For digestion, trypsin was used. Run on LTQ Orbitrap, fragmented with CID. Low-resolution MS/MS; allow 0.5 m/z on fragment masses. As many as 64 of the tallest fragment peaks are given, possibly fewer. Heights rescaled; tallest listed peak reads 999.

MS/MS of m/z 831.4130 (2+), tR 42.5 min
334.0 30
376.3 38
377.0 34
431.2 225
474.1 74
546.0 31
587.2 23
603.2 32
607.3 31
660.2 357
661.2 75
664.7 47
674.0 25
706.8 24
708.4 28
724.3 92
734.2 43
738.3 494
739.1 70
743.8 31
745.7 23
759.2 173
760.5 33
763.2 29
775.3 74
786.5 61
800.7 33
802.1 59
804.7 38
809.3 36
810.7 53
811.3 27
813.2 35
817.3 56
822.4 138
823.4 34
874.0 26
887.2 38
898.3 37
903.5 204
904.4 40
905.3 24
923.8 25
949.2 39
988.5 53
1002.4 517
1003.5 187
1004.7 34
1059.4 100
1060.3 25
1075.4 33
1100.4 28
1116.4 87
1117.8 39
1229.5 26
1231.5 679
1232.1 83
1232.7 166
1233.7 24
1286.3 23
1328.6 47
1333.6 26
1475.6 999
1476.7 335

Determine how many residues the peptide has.
14 residues long.

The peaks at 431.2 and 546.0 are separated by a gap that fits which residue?
The residue matching the gap of 114.8 is aspartate (D), residue mass 115.0.

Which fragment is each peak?
ion	m/z
y3	334.0
y4	431.2
y5	546.0
y6	603.2
y7	660.2
y8	759.2
y9	887.2
y11	1075.4
b3	587.2
b5	775.3
b6	903.5
b7	1002.4
b8	1059.4
b9	1116.4
b10	1231.5
b11	1328.6
b12	1475.6
p-H2O²⁺	822.4
y7 M+1	661.2
b6 M+1	904.4
b7 M+1	1003.5
b8 M+1	1060.3
b12 M+1	1476.7

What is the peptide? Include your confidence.
[TMT6plex]-VEESTQVGGDPFPA, 99%

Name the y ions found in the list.
y3, y4, y5, y6, y7, y8, y9 and y11.

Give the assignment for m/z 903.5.
m/z 903.5 = b6; the first 6 residues (VEESTQ), charge 1+.